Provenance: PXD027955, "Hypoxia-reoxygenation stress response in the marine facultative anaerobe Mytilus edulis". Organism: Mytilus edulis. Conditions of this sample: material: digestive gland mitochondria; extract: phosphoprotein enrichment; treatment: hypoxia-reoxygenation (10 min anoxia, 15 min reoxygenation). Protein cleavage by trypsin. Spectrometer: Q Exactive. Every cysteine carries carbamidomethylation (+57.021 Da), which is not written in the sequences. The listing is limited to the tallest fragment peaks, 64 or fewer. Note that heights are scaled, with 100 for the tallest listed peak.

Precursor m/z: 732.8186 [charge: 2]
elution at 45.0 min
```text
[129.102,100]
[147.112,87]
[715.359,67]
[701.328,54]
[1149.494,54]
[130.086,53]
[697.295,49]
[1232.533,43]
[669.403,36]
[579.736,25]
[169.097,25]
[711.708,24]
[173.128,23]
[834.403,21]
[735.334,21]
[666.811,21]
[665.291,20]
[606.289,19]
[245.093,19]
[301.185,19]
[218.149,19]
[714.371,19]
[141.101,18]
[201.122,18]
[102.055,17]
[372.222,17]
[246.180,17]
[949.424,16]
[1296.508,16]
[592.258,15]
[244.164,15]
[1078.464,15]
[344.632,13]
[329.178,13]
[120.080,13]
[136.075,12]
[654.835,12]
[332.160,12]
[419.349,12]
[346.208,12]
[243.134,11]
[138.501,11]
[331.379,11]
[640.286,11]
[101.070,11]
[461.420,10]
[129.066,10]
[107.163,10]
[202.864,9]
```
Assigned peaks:
147.112,y1
218.149,y2
346.208,y3
606.289,y5
735.334,y6
834.403,y7
949.424,y8
1078.464,y9
1149.494,y10
697.295,y12++
169.097,b2
129.102,y1-H2O
130.086,y1-NH3
201.122,y2-NH3
329.178,y3-NH3
1232.533,y11-CH4SO
141.101,a2
101.070,imm(Q)
102.055,imm(E)
Candidate peptides:
1. APM(+15.99)AEDVEMEQAK, confident, 99%
Modifications: oxidation on M3 | Chemical formula: C59H97N15O24S2 | Monoisotopic mass: 1463.6272 Da | Matched intensity: 52% | Bond coverage: 11 of 12 | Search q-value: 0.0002 | Neutral mass: 1463.623 Da | Stretches of unproven order: M9-E10